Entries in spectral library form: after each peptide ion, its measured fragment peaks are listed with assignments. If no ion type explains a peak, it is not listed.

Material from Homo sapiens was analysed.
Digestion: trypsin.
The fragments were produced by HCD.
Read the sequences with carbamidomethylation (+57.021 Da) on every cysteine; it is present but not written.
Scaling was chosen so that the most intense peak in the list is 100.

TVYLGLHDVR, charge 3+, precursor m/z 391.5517
809.464;12.9 <y7>
696.379;50.8 <y6>
526.273;12.1 <y4>
423.199;4.0 <int GLHD>
405.235;9.9 <y7++>
389.213;6.5 <y3>
348.693;11.5 <y6++>
334.177;9.2 <int YLG>
277.155;8.0 <int YL>
274.188;43.6 <y2>
263.642;6.5 <y4++>
249.161;31.5 <int YL-CO>
201.124;12.5 <b2>
175.119;6.7 <y1>
173.128;100.0 <a2>
136.076;57.6 <imm Y>
110.072;9.3 <imm H>
Confidence in the match: 0.99

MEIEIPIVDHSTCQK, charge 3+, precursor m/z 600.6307
1184.573;77.3 <y10>
1166.557;8.4 <y10-H2O>
1087.519;10.6 <y9>
974.435;41.3 <y8>
875.360;26.7 <y7>
760.336;28.2 <y6>
649.331;17.0 <y11++>
623.282;15.2 <y5>
592.790;100.0 <y10++>
487.726;11.9 <y8++>
374.174;14.0 <b3>
372.177;16.6 <int EIE>
261.090;80.8 <b2>
258.145;14.3 <y2-NH3>
233.096;73.3 <a2>
147.113;37.8 <y1>
130.087;24.1 <y1-NH3>
129.102;92.8 <y1-H2O>
110.071;40.2 <imm H>
Confidence in the match: 0.99

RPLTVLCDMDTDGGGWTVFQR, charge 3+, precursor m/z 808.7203
1588.737;15.4 <b15>
1570.725;7.2 <b15-H2O>
1417.648;14.7 <b12>
1338.619;20.7 <y12>
1223.584;27.0 <y11>
1201.573;43.0 <b10>
1122.533;55.0 <y10>
1086.561;19.5 <b9>
1007.508;83.9 <y9>
955.502;86.9 <b8>
950.484;33.5 <y8>
893.466;35.1 <y7>
840.486;23.0 <b7>
836.443;34.4 <y6>
680.449;76.8 <b6>
650.363;100.0 <y5>
642.809;5.6 <b11-H2O++>
567.362;44.0 <b5>
549.314;44.7 <y4>
539.370;7.8 <a5>
522.135;11.4 <int CDMD>
478.255;12.3 <b8++>
468.298;15.7 <b4>
450.247;69.9 <y3>
407.106;6.6 <int CDM>
389.148;10.4 <int LCD>
367.248;7.0 <b3>
362.105;6.7 <int DMD>
303.179;20.2 <y2>
286.154;5.3 <y2-NH3>
276.133;5.8 <int FQ>
276.066;19.9 <int CD>
254.160;6.7 <b2>
247.075;10.2 <int DM>
219.082;6.7 <int DM-CO>
217.082;19.6 <int DT>
201.123;8.0 <int TV>
175.119;31.6 <y1>
159.092;40.5 <imm W>
158.092;5.7 <y1-NH3>
133.043;23.1 <imm C(cam)>
120.081;16.7 <imm F>
Confidence in the match: 0.99